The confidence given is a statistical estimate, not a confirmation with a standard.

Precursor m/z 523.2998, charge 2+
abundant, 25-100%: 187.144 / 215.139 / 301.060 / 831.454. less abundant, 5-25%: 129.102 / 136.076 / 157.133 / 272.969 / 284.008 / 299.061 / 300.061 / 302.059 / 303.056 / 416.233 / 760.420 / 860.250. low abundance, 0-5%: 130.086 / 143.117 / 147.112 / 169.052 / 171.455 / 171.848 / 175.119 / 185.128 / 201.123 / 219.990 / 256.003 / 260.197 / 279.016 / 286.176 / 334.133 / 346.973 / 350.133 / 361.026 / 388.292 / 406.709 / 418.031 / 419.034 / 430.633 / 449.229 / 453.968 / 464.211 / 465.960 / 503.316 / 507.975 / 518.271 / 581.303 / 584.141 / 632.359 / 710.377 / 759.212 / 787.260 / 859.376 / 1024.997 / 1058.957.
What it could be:
1) TIAQEDKIK (99%)
Modifications: none
Mass error: +3.4 ppm
Intensity explained: 57%
Backbone bonds with an ion: 7 of 8
Protein: Nuclear pore complex protein Nup133 (NUP133, Q8WUM0)
Measured neutral mass: 1044.585 Da
Stretches of unproven order: T1-I2
Fragment assignments:
147.112  y1
260.197  y2
388.292  y3
503.316  y4
632.359  y5
760.420  y6
831.454  y7
416.233  y7(2+)
215.139  b2
286.176  b3
129.102  y1-H2O
130.086  y1-NH3
187.144  a2
157.133  internal IA-CO
185.128  internal IA

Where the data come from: The sample originates from Homo sapiens. Fragmented by HCD.